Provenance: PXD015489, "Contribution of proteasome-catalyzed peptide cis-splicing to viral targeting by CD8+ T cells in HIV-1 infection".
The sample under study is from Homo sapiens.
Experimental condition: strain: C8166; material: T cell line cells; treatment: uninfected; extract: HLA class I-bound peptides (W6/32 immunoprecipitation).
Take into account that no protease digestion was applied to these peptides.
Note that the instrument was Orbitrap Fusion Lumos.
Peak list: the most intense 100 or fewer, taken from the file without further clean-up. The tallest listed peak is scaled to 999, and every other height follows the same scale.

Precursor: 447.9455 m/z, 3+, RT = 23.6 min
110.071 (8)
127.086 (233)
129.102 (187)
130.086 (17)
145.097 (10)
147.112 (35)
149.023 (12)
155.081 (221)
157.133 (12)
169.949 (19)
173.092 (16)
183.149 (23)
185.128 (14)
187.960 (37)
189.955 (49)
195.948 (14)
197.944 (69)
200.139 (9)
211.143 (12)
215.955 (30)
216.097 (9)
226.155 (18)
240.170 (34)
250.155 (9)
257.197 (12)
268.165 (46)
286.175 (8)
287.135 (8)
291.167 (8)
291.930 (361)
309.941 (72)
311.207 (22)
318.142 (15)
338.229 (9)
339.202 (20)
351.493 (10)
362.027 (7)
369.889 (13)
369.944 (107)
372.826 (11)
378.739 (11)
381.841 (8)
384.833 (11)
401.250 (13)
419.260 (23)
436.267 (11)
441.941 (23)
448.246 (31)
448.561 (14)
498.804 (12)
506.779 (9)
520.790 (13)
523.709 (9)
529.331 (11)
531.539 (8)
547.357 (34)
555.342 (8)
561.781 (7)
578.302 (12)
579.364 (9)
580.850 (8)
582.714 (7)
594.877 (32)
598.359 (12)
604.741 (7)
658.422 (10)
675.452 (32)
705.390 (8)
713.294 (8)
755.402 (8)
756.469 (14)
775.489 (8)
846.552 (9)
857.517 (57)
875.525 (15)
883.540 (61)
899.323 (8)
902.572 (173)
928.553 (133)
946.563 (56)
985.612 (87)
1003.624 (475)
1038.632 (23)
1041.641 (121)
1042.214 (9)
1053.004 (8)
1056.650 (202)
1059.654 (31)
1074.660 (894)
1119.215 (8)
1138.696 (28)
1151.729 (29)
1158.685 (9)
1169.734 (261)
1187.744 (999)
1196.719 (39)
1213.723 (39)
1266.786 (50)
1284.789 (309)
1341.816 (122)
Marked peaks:
127.086	a2
129.102	y1-H2O
130.086	y1-NH3
145.097	int(AT-CO)
147.112	y1
155.081	b2
157.133	int(LA-CO)
173.092	int(AT)
183.149	int(PL-CO)
185.128	int(LA)
211.143	int(PL)
216.097	int(TGG)
240.170	a3
250.155	b3-H2O
257.197	y2-H2O
268.165	b3
286.175	int(LAT)
287.135	int(ATGG)
311.207	a4
338.229	y6 2+
339.202	b4
401.250	y4-H2O
419.260	y4
441.941	parent-H2O 3+
547.357	y5
598.359	b13 2+
658.422	y6-NH3
675.452	y6
902.572	y9
985.612	y10-H2O
1003.624	y10
1056.650	y11-H2O
1074.660	y11
1169.734	y12-H2O
1187.744	y12
1266.786	y13-H2O
1284.789	y13
1341.816	parent
Interpretation: GPLATGGIKKSGKK
Assignment confidence: 99%
Modified residues: none; Formula: C59H108N18O17; Precursor mass error: +0.5 ppm; Matched intensity: 72%; Backbone bonds with an ion: 9 of 13; Order taken from the database: G6-I8, S11-K13